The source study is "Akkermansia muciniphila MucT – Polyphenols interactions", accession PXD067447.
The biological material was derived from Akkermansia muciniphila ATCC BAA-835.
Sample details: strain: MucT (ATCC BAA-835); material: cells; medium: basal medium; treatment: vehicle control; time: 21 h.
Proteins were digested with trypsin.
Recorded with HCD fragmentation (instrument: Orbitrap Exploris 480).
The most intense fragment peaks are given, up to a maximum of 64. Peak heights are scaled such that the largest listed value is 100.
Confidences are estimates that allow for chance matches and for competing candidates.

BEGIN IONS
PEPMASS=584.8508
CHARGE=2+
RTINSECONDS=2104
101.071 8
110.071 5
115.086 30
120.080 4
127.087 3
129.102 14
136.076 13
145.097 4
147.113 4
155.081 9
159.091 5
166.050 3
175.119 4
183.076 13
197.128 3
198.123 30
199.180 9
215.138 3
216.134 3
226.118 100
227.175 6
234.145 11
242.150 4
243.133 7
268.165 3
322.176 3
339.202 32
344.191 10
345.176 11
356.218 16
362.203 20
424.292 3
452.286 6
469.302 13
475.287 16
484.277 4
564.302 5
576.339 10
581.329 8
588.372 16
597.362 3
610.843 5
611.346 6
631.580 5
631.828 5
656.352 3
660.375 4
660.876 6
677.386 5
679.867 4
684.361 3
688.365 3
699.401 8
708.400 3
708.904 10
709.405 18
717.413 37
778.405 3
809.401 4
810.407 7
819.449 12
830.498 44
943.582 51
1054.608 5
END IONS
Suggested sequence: (+26)-AQLIELIQSK
Confidence: likely, 80%
Neutral mass: 1167.687 Da
What each peak is: {"226.118": "b2", "943.582": "y8", "830.498": "y7", "717.413": "y6", "339.202": "b3", "198.123": "a2", "362.203": "y3", "588.372": "y5", "475.287": "y4", "356.218": "internal LIE", "129.102": "y1-H2O", "469.302": "internal LIEL", "345.176": "y3-NH3", "234.145": "y2", "576.339": "parent-NH3²⁺", "344.191": "y3-H2O", "199.180": "internal LI-CO", "581.329": "b5", "101.071": "imm. Q", "699.401": "y6-H2O", "243.133": "internal IE", "227.175": "internal LI", "452.286": "b4", "677.386": "b6-NH3", "564.302": "b5-NH3", "1054.608": "y9-NH3", "242.150": "internal QL", "147.113": "y1", "484.277": "internal QLIE", "322.176": "b3-NH3", "424.292": "a4", "215.138": "internal IE-CO", "216.134": "y2-H2O"}